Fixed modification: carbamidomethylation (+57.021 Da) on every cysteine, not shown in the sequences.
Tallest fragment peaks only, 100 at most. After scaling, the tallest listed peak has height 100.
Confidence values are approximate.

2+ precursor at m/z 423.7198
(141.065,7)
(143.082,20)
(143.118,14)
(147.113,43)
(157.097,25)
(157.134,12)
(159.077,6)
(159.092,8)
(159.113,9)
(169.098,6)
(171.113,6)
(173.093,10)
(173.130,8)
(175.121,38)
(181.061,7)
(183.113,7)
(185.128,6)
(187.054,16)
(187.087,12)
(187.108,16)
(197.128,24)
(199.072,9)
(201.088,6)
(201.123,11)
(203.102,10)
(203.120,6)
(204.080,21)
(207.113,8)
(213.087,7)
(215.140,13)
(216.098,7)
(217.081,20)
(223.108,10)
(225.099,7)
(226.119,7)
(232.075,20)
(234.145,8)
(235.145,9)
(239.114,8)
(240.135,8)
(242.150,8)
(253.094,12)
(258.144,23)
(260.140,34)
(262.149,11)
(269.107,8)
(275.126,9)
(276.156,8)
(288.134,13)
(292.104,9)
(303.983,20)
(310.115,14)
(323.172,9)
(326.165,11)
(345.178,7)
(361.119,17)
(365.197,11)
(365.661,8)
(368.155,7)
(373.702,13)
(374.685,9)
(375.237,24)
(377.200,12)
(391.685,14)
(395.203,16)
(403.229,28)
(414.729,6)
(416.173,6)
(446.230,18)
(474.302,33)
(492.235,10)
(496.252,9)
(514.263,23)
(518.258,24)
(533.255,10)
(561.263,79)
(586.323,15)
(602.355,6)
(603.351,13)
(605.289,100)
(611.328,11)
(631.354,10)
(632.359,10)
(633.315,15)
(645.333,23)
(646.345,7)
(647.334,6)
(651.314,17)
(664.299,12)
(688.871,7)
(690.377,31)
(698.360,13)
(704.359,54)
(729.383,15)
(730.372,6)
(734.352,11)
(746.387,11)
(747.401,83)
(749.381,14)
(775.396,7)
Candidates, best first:
- AAVSDLDR (very high)
PTMs: none; Molecular formula: C34H59N11O14; Calculated monoisotopic mass: 845.4243 Da; Precursor error: +0.9 ppm; Share of listed intensity explained: 18%; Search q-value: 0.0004; Neutral mass: 845.425 Da; Order not shown by the fragments: L6-D7
Peak labels:
- 143.082: b2
- 175.121: y1
- 242.150: b3
- 403.229: y3
- 518.258: y4
- 605.289: y5
- 704.359: y6
- 775.396: y7
Likely interfering peptide: VGSEVISR (2+), giving b2 157.097, y2 262.149, y3 375.237, y4 474.302, y5 603.351, y6 690.377, y7 747.401

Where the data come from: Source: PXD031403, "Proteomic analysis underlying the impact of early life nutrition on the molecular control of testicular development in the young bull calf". The biological material was derived from Bos taurus. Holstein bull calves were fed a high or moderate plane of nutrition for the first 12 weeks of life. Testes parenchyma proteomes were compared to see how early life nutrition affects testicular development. Conditions of this sample: material: testes parenchyma. The peptides come from proteins digested with trypsin. How were the spectra acquired? On Q Exactive, using HCD.